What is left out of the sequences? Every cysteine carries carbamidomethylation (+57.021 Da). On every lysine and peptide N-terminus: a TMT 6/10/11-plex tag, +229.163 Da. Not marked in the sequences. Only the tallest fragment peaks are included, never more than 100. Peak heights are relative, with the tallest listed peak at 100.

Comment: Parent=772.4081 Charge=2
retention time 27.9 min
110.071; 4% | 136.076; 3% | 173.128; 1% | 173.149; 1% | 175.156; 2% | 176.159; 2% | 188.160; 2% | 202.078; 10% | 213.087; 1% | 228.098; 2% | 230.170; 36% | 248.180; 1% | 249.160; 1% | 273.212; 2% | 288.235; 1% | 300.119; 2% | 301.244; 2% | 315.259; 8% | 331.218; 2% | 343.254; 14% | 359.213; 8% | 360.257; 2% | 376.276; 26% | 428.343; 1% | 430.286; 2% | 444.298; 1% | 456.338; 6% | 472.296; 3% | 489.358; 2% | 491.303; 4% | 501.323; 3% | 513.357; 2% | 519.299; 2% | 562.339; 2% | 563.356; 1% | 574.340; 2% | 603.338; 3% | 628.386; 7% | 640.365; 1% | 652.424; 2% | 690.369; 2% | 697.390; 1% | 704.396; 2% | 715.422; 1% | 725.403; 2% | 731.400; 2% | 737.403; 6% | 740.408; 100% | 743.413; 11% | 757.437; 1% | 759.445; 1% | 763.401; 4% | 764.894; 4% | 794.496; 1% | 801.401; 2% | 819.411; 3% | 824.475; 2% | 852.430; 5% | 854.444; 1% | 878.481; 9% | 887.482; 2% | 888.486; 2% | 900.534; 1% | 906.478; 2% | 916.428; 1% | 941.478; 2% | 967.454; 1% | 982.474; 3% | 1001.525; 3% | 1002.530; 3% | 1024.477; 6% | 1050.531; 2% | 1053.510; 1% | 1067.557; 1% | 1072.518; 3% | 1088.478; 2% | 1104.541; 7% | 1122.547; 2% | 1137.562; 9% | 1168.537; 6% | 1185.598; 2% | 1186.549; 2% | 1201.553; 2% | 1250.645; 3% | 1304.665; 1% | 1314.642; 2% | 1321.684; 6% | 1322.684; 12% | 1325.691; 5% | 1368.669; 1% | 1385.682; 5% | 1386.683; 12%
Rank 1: IIGDDYM(+15.99)DK
Conf.: 99%
PTMs: oxidation on M7
Elemental formula: C62[13C]8H112N12[15N]2O22S
Calculated mass: 1542.8005 Da
Protein match: Glycerol-3-phosphate cytidylyltransferase (EU348_09530, A0A411DM16)
Measured neutral mass: 1542.802 Da
Order not fixed by the main ion series: none
Fragment matches: 376.28 y1 | 491.30 y2 | 801.40 y4 | 916.43 y5 | 1088.48 y7 | 1201.55 y8 | 343.25 b1 | 456.34 b2 | 513.36 b3 | 628.39 b4 | 743.41 b5 | 906.48 b6 | 1053.51 b7 | 1168.54 b8 | 574.34 y3-CH4SO | 737.40 y4-CH4SO | 852.43 y5-CH4SO | 967.45 y6-CH4SO | 1024.48 y7-CH4SO | 1137.56 y8-CH4SO | 725.40 b5-H2O | 1104.54 b8-CH4SO | 315.26 a1 | 428.34 a2 | 715.42 a5 | 878.48 a6 | 740.41 p-CH4SO 2+ | 763.40 p-H2O 2+ | 136.08 imm(Y) | 230.17 whole tag

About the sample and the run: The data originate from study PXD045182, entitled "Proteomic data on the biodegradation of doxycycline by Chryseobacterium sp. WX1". The biological source of the sample is Chryseobacterium sp. P567. Conditions of this sample: strain: WX1; material: cells; time: 24 h; medium: doxycycline degradation medium. Proteins were cut into peptides with trypsin. Note that the data were acquired on Orbitrap Exploris 480 with HCD fragmentation.